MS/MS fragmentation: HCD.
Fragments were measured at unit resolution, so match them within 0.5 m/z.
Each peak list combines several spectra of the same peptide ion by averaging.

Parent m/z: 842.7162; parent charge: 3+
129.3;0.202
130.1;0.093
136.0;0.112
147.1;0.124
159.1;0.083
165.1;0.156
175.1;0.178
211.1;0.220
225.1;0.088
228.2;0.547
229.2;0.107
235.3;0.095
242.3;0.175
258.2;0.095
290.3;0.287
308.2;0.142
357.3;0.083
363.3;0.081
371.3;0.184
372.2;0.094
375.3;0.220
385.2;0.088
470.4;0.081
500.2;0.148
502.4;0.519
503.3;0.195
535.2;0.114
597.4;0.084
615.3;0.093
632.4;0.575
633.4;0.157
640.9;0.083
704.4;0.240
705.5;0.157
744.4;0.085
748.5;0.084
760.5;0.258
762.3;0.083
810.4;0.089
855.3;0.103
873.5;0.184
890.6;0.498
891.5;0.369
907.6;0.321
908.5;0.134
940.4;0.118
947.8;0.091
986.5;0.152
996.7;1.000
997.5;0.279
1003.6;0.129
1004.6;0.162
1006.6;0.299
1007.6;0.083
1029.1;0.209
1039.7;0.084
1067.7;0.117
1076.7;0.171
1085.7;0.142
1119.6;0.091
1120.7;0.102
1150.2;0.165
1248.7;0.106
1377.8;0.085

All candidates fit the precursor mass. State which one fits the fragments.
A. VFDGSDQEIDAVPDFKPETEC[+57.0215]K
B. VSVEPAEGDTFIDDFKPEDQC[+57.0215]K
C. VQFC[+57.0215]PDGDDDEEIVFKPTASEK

Answer: C
Ion matches (b and y): 2 for A, 5 for B and 18 for C.

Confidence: secure, 99%
Peak labels: y1 +K (147.1) | y3 +SE (363.3) | y6 +PTA (632.4) | y7 +K (760.5) | y8 +F (907.6) | y9 +V (1006.6) | y10 +I (1119.6) | y11 +E (1248.7) | y12 +E (1377.8) | y16^2 (890.6) | y19^2 +C[+57.0215]PD (1076.7) | y20^2 +F (1150.2) | b2 +VQ (228.2) | b3 +F (375.3) | b12^2 (704.4) | b14^2 +IV (810.4) | y19-H2O^2 (1067.7) | b3-H2O (357.3) | b4 or y5 (535.2) | b5-NH3 or y6-NH3 (615.3) | y17^2 or b16^2 (947.8) | y18^2 or b17^2 (996.7) | y6 M+1 (633.4) | y8 M+1 (908.5) | y9 M+1 (1007.6)